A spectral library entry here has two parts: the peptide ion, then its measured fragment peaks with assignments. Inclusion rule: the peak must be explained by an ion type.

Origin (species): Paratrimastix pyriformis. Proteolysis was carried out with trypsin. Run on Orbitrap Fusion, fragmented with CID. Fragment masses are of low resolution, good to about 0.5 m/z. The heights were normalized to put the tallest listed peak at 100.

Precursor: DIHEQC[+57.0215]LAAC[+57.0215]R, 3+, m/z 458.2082
477.33(100) y4
448.98(87) b7²⁺
406.20(48) y3
484.42(36) b8²⁺
392.36(27) b6²⁺
783.23(14) b6
590.24(14) y5
335.23(12) y2
239.17(9) y4²⁺ or b4-H2O²⁺
478.46(8) y4 iso1
407.15(7) y3 iso1
175.17(7) y1
784.21(6) b6 iso1
896.58(4) b7
295.76(4) y5²⁺
Estimated confidence: very strong, 99%